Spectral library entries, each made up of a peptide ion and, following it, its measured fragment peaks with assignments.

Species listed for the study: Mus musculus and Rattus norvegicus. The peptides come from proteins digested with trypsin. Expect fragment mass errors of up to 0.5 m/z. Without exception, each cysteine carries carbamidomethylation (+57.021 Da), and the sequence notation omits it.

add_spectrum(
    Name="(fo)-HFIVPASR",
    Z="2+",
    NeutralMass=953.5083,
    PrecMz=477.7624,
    data=[(642.34,100,"y6"),(385.32,94),(430.17,77,"y4"),(529.26,65,"y5"),(551.25,65),(769.35,58),(295.05,41,"b2-H2O"),(313.07,38,"b2"),(622.29,37,"b5"),(426.15,33,"b3"),(770.39,26),(525.28,25,"b4"),(441.86,21),(789.42,21,"y7"),(403.16,20),(552.32,18),(332.14,16),(623.28,13,"b5 isotope"),(285.08,13,"a2"),(799.40,13),(408.21,12,"b3-H2O"),(507.30,11,"b4-H2O"),(157.07,11,"y1-H2O"),(494.21,11),(400.32,11),(446.57,10),(398.18,10,"a3"),(185.03,10),(165.96,9,"b1"),(287.07,9),(616.33,9),(375.22,8),(451.27,8),(450.33,8),(432.24,7),(333.14,7,"y3"),(443.00,7),(380.21,6),(624.40,6),(267.13,6),(554.96,6),(439.41,5),(218.97,5),(497.40,5),(347.09,5),(435.13,5),(433.17,5),(427.52,5),(331.25,5),(404.30,5),(175.04,5,"y1"),(556.19,5),(448.96,5),(407.35,5),(402.22,4),(517.41,4),(436.19,4),(386.21,4),(444.20,4),(629.58,4),(358.23,4),(363.44,4),(564.27,4),(549.56,4)]
)
Estimated confidence: fairly confident, 85%